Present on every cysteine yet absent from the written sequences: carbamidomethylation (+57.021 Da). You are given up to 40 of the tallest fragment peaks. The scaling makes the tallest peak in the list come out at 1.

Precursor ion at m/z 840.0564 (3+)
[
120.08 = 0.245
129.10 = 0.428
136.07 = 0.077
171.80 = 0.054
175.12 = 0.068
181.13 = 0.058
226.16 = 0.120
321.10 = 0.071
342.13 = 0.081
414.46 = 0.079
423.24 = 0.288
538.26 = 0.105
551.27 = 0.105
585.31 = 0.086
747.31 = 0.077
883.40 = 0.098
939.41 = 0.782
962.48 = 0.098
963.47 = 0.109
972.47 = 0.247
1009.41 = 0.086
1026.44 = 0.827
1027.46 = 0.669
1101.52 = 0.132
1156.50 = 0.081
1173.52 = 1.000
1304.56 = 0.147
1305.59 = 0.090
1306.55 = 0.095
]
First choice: KNPKPEDYELMFSGNTEDTFR
Assignment confidence: 90%
Modifications: none; Error: -0.3 ppm; Share of listed intensity explained: 69%; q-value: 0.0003; Measured neutral mass: 2517.147 Da
Peaks accounted for: {"Imm-F": 120.08, "Imm-Y": 136.07, "y1": 175.12, "internal PK": 226.16, "y3": 423.24, "y4": 538.26, "b9^2+": 551.27, "internal PEDYEL": 747.31, "y8": 939.41, "b8": 972.47, "y9-17": 1009.41, "y9": 1026.44, "b9": 1101.52, "y10-17": 1156.50, "y10": 1173.52, "y11": 1304.56}

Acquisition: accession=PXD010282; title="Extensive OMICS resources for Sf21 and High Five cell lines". Species in the dataset: Spodoptera frugiperda and Trichoplusia ni. Sample details: strain: High Five; material: cells; extract: tryptic peptides, high pH reversed-phase prefractionated; method: MaxQuant Andromeda peak list, HCD FTMS. Proteins were subjected to digestion with trypsin. Note that fragments of known charge are reported as if singly charged.